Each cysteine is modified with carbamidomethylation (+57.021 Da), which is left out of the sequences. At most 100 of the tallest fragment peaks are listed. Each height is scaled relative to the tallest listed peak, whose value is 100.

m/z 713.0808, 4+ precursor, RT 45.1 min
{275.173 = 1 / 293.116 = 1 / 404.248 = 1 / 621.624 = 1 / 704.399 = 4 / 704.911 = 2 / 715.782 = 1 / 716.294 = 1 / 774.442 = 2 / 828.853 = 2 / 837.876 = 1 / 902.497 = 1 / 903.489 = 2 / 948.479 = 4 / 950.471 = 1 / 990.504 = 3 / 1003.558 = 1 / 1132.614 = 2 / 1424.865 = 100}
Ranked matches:
1. QETFFKDDANHDPQWSEEQIVSAK | 0.60
2. another sequence or form | 0.40
Precursor neutral mass: 2848.294 Da
Annotated peaks: {"y4": 404.248, "y7": 774.442, "y8": 903.489, "y9": 990.504, "b12-NH3 2+": 716.294, "b14-NH3 2+": 828.853}

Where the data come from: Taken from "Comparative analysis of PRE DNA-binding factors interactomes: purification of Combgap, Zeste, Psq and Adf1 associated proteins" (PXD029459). Source species: Drosophila melanogaster. Experimental condition: strain: S2 cells; material: nuclear extract; extract: immunoprecipitation eluate. Enzymatic digestion was performed using trypsin. Source instrument: Orbitrap Fusion Lumos.